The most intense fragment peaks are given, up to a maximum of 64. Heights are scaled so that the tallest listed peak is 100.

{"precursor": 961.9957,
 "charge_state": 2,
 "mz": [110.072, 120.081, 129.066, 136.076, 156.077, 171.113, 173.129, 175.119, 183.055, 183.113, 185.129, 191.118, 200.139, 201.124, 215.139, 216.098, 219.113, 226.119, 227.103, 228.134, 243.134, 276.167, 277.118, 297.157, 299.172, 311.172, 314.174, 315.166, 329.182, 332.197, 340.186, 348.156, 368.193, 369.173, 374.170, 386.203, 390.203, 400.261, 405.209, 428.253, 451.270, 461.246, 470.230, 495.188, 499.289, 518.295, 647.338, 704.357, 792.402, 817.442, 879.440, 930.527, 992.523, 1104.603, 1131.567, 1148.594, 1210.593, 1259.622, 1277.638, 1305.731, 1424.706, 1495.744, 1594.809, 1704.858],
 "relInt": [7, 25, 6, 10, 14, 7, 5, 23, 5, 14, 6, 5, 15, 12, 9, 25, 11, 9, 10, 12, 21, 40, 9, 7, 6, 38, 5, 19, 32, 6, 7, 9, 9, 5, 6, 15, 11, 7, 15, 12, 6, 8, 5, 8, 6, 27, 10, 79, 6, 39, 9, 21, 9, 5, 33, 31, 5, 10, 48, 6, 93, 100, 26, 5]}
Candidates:
1. LSQVAFEW(+31.99)LIGEIETR (fairly confident, 90%)
Elemental formula: C87H135N21O28 | Monoisotopic mass: 1921.9785 Da | Error: -0.9 ppm | Cleavages seen: 14 of 15 | Organism: Spodoptera frugiperda
Peak annotations:
  1495.744 y12+
  1424.706 y11+
  704.357 y6+
  1277.638 y10+
  276.167 y2+
  817.442 y7+
  311.172 b3-H2O+
  1131.567 y9-NH3+
  329.182 b3+
  1148.594 y9+
  518.295 y4+
  1594.809 y13+
  120.081 imm(F)
  216.098 internal SQ
  175.119 y1+
  243.134 internal EI
  930.527 y8+
  315.166 internal SQV
  405.209 y3+
  200.139 internal QV-CO
  386.203 internal SQVA
  183.113 b2-H2O+
  428.253 b4+
  201.124 b2+
  228.134 internal QV
  219.113 internal AF
  647.338 y5+
  1259.622 b11-NH3+
  348.156 internal AFE
  277.118 internal FE
  215.139 internal EI-CO
  495.188 internal FEW(+31.99)
  171.113 internal VA
  297.157 internal SQV-H2O
  499.289 b5+
  299.172 internal QVA
  173.129 a2+
  1704.858 y14-H2O+
  191.118 internal AF-CO

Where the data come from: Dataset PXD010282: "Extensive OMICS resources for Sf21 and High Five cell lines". Species in the dataset: Spodoptera frugiperda and Trichoplusia ni. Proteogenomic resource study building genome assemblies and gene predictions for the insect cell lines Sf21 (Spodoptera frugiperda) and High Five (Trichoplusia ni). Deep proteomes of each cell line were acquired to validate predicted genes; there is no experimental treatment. The sample: strain: Sf21; material: cells; extract: tryptic peptides, high pH reversed-phase prefractionated; method: MaxQuant Andromeda peak list, HCD FTMS. Protease: trypsin. Charge deconvolution was applied to those fragments whose charge was readable.